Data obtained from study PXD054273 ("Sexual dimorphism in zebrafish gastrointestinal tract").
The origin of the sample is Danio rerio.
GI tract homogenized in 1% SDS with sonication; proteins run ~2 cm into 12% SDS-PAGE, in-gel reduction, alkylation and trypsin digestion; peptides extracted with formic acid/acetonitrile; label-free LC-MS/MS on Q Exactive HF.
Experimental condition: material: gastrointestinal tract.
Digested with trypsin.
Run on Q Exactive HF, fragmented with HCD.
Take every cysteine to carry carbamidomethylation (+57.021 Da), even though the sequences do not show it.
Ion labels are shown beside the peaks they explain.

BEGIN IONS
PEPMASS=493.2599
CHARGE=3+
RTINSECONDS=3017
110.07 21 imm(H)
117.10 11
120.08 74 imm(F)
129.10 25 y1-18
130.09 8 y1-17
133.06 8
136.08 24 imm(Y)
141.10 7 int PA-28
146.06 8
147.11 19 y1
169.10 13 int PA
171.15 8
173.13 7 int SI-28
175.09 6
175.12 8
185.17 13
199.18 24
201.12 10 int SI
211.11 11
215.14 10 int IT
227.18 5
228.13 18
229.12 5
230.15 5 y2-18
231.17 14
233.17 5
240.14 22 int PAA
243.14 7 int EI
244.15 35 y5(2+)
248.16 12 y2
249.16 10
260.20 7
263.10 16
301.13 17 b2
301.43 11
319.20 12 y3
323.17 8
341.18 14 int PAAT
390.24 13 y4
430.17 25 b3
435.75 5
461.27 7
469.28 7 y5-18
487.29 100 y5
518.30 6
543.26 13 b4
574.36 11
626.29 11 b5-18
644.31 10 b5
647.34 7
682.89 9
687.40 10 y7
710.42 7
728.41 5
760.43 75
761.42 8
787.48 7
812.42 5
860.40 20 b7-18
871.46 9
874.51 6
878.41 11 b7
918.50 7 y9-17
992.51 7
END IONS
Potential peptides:
1) YHEITFSIPAATK, probability 0.99
PTMs: none | Formula: C69H104N16O20 | Calculated mass: 1476.7613 Da | Mass error: -2.3 ppm | Intensity explained: 61% | Backbone bonds with an ion: 11 of 12 | Order not fixed by the main ion series: Y1-H2